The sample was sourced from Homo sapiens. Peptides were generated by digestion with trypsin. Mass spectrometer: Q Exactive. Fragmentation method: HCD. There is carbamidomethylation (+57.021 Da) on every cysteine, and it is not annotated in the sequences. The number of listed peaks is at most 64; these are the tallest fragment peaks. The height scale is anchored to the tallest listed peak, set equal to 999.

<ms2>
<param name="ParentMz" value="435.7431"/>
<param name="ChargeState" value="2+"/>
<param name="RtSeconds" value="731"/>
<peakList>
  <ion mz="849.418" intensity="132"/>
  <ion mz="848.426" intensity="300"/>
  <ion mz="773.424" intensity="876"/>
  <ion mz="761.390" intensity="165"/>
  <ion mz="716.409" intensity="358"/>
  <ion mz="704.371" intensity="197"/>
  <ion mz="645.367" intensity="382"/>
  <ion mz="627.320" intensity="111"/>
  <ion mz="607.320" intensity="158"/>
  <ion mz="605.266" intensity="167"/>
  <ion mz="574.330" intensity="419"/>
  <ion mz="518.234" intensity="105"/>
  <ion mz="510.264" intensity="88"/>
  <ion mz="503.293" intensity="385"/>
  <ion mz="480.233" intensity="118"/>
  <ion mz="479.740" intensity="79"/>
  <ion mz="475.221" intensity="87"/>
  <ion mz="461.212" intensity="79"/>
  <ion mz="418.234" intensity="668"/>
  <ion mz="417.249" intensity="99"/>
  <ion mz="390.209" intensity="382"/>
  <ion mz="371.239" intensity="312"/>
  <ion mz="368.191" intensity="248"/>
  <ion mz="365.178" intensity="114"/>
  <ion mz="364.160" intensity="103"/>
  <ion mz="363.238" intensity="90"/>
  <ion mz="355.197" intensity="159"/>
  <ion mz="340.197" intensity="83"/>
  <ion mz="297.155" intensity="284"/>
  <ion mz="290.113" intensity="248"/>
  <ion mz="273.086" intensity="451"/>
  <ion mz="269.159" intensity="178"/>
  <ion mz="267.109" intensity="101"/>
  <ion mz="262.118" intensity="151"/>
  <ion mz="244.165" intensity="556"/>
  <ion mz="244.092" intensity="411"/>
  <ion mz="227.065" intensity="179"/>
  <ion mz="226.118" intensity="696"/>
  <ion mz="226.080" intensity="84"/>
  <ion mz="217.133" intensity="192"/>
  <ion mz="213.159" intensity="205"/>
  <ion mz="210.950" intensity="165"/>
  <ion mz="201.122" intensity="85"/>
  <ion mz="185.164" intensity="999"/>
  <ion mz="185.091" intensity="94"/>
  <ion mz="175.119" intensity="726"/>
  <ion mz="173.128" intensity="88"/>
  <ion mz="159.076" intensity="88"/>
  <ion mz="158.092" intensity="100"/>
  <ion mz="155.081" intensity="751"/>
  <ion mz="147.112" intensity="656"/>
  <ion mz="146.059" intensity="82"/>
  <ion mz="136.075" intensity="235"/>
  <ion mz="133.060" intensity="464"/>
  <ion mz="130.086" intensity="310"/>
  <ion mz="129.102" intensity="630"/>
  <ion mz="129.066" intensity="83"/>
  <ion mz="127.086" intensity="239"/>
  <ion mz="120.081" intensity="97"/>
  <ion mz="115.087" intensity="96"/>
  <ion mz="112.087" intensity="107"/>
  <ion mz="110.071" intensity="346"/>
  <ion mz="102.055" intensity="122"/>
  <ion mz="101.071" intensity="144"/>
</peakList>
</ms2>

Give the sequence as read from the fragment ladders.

Precursor: m/z 435.7431; charge: 2+; neutral mass: 869.472 Da.

y ladder as read from the C-terminus, with water plus a proton (19.018) as the base:
y1 175.119: +156.101 = R
y 390.209: +215.090 = a gap, perhaps N + T, or Q + S
y 503.293: +113.084 = L/I
y 574.330: +71.037 = A
y 645.367: +71.037 = A
y 716.409: +71.042 = A
y 773.424: +57.015 = G
Gap between the last y ion and the whole peptide (MH+): 97.05 = P

b fragments, read from the N-terminus, starting with one proton (1.007):
b2 155.081: +154.074 = a gap, perhaps G + P
b3 226.118: +71.037 = A
b4 297.155: +71.037 = A
b5 368.191: +71.036 = A

Together the steps give PGAAAL<gap 215.090>R, with each open stretch written as its mass. Read L as L or I.

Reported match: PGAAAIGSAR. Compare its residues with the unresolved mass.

215.090 = GSA (calculated 215.091)
Its calculated mass is 869.472 Da, and the precursor gives 869.472.

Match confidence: near certain
Peak annotations: {"y1": 175.119, "y4": 390.209, "y5": 503.293, "y6": 574.330, "y7": 645.367, "y8": 716.409, "y9": 773.424, "b2": 155.081, "b3": 226.118, "b4": 297.155, "b5": 368.191, "y1-NH3": 158.092, "b8-H2O": 607.320, "a2": 127.086, "a4": 269.159, "a5": 340.197, "imm. R-NH3": 112.087}